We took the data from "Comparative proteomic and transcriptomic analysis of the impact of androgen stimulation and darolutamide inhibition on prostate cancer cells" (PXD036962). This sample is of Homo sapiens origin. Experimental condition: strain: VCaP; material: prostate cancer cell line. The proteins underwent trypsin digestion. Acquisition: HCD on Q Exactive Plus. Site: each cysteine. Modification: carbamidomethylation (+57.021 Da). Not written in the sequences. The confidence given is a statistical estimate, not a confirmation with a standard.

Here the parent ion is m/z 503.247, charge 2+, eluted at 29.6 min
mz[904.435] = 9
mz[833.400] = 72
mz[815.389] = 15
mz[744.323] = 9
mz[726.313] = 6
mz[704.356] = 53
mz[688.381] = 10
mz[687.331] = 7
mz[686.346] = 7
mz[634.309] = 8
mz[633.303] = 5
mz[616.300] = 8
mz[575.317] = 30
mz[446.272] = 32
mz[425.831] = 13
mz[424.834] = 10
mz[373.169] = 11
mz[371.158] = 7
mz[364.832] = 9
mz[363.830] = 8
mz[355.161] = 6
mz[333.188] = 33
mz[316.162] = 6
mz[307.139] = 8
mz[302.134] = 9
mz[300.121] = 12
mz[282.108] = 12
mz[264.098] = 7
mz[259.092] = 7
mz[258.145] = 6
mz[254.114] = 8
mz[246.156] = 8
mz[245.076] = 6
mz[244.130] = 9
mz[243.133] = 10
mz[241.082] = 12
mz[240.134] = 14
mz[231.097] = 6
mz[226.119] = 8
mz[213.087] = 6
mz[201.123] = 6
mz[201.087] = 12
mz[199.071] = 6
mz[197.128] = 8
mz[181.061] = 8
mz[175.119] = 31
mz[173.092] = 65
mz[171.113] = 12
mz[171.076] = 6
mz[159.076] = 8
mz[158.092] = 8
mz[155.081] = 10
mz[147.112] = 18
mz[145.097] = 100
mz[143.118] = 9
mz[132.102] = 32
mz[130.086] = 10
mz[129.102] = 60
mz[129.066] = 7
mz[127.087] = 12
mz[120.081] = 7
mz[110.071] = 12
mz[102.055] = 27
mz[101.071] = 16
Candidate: TAEEELSAR
Confidence in the match: 99%
Monoisotopic mass: 1004.4775 Da
Matched intensity: 58%
Backbone bonds with an ion: 8 of 8
Protein match: Bridge-like lipid transfer protein family member 2 (BLTP2, Q14667)
Position in protein: 1430-1438
Residues whose order the peaks leave open: none
Identified fragments:
m/z 175.119: y1
m/z 246.156: y2
m/z 333.188: y3
m/z 446.272: y4
m/z 575.317: y5
m/z 704.356: y6
m/z 833.400: y7
m/z 904.435: y8
m/z 173.092: b2
m/z 302.134: b3
m/z 158.092: y1-NH3
m/z 316.162: y3-NH3
m/z 686.346: y6-H2O
m/z 687.331: y6-NH3
m/z 815.389: y7-H2O
m/z 155.081: b2-H2O
m/z 145.097: a2
m/z 159.076: int SA
m/z 201.087: int AE
m/z 201.123: int LS
m/z 231.097: int EE-CO
m/z 241.082: int EE-H2O
m/z 243.133: int EL
m/z 259.092: int EE
m/z 102.055: Imm-E